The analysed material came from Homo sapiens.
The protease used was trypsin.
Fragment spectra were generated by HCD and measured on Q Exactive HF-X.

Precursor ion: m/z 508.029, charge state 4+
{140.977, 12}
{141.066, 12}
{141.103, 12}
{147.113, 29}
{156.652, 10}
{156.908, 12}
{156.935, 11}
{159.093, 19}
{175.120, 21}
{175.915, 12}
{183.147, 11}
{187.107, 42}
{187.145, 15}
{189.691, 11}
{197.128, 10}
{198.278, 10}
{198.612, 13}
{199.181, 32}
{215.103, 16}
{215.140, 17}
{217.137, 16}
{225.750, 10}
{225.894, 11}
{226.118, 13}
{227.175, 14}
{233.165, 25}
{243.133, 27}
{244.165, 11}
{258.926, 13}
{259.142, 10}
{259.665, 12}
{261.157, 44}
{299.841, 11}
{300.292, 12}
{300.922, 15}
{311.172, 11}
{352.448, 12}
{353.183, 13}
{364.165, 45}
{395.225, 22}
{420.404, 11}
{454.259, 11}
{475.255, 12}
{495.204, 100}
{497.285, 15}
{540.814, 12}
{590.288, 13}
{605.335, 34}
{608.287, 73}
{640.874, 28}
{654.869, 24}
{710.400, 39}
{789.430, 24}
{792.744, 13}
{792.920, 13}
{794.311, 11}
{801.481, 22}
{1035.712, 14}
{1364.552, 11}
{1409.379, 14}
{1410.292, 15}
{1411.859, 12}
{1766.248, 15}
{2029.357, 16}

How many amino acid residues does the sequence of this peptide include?
17 residues long.

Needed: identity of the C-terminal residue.
K (lysine).

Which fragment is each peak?
147.11 = y1 +K; 364.17 = y3 +CN; 495.20 = y4 +M; 608.29 = y5 +L; 261.16 = b2 +FL; 497.29 = b4 +VH; 710.40 = b6 +NV; 540.81 = b9++ +KEL; 605.34 = b10++ +E; 654.87 = b11++ +V; 233.17 = a2

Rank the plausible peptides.
FLVHNVKELEVLLMCNK
Match probability: 99%

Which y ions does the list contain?
y1, y3, y4 and y5.

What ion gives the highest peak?
The ion at m/z 495.204 is y4, corresponding to the last 4 residues (MCNK), charge 1+.

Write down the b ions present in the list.
b2, b4, b6, b9, b10 and b11.